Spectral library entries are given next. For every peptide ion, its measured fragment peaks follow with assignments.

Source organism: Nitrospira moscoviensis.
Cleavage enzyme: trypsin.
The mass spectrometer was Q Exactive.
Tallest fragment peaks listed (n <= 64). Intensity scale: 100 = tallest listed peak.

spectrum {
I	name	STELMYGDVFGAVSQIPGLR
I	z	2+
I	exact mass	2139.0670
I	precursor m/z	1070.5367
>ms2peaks
153.579;2, 155.069;2, 155.081;3 [int. PG], 158.091;2 [y_1-NH3], 161.091;3 [a_2], 169.132;3, 171.076;16 [b_2-H2O], 175.118;24 [y_1],
186.123;3, 189.086;12 [b_2], 215.137;5 [int. EL-CO], 217.135;4 [int. LM-CO], 221.643;3, 225.123;3 [int. EL-H2O], 227.102;3, 231.096;3 [int. TE],
243.133;8 [int. EL], 245.131;4 [int. LM], 267.114;5, 268.164;4 [int. IPG], 300.117;38 [b_3-H2O], 318.128;34 [b_3], 326.168;4 [int. TEL-H2O], 336.118;6 [int. YGD],
344.180;4 [int. TEL], 345.223;4 [y_3], 356.140;4, 374.173;3 [int. ELM], 382.243;2, 403.219;6 [a_4], 407.191;3, 413.200;14 [b_4-H2O],
425.248;16 [y_4-NH3], 431.160;3, 431.212;30 [b_4], 435.190;4, 442.275;100 [y_4], 449.167;2, 467.156;4 [int. MYGD], 469.228;7,
486.255;5, 526.230;3, 534.256;3 [a_5], 538.234;3, 544.241;6 [b_5-H2O], 555.357;15 [y_5], 562.249;9 [b_5], 683.418;7 [y_6],
707.302;3 [b_6-H2O], 725.324;3, 770.448;37 [y_7], 792.338;2, 836.185;3, 869.518;17 [y_8], 940.561;9 [y_9], 978.434;3,
997.574;46 [y_10], 1144.642;63 [y_11], 1147.643;2, 1243.711;27 [y_12], 1358.740;12 [y_13], 1415.758;51 [y_14], 1578.824;39 [y_15], 1709.862;17 [y_16]
}
ID confidence: 99%